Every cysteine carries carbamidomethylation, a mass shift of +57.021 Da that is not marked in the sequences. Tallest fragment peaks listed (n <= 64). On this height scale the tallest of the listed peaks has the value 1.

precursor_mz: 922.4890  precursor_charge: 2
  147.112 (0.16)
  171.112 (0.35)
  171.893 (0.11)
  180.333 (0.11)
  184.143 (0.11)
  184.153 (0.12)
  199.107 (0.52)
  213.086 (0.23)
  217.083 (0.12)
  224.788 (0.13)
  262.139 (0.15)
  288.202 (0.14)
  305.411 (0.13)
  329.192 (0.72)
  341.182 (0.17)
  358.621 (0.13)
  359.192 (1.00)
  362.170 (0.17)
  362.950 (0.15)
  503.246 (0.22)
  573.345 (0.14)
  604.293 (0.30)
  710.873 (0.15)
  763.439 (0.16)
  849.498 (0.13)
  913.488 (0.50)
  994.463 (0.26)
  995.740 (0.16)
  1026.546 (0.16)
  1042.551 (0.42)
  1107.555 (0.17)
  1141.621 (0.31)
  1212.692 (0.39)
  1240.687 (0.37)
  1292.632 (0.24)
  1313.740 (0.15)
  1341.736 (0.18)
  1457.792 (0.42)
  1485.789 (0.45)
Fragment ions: no assignments
Peptide call: unknown
Measured neutral mass: 1842.963 Da

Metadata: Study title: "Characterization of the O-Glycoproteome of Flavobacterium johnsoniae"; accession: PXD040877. Species: Flavobacterium johnsoniae UW101. Conditions of this sample: strain: UW101; extract: SDS-PAGE gel bands, trypsin digest. The sample was digested using trypsin. The mass spectrometer used for acquisition was Orbitrap Fusion Lumos.